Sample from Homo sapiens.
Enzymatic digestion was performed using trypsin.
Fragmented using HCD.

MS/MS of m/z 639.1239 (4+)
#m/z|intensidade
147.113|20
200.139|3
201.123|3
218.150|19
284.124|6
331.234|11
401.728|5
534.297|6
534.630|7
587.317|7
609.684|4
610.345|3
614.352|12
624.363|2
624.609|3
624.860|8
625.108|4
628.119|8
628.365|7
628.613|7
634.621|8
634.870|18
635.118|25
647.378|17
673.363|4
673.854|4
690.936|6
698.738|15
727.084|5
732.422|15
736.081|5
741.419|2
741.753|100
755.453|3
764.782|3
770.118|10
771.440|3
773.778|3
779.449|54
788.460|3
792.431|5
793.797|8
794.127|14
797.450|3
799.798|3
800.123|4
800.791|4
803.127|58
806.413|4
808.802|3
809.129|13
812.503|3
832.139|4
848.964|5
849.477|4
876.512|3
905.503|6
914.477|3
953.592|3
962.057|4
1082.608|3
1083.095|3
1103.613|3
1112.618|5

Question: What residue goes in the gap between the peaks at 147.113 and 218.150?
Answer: Observed 71.037, residue mass 71.037, matched to alanine (A).

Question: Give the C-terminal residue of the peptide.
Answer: Lysine, K.

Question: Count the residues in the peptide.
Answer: Length: 23 residues.

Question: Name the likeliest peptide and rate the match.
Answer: RSTITSREIQ[+0.9840]TAVRLLLPGELAK
Estimated confidence: near certain

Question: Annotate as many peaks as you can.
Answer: [(741.753, "b20+++"), (803.127, "b22+++"), (779.449, "b21+++"), (635.118, "parent-NH3++++ iso1"), (147.113, "y1+"), (218.150, "y2+"), (634.870, "parent-NH3++++"), (647.378, "b17+++"), (698.738, "b19+++"), (614.352, "y6+"), (331.234, "y3+"), (634.621, "parent-H2O++++"), (534.630, "b14+++ iso1"), (587.317, "b10++"), (690.936, "y13++"), (534.297, "b14+++"), (284.124, "internal-PGE"), (905.503, "b16-NH3++"), (401.728, "b7++"), (792.431, "b14-NH3++"), (848.964, "b15-NH3++"), (609.684, "b16+++"), (962.057, "b17-NH3++"), (673.363, "b12++"), (1103.613, "b20-NH3++"), (755.453, "y14++"), (914.477, "b8-NH3+"), (200.139, "y2-H2O+"), (876.512, "y16++"), (799.798, "y22+++"), (201.123, "y2-NH3+"), (953.592, "y9+")]

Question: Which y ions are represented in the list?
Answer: y1, y2, y3, y6, y9, y13, y14, y16 and y22.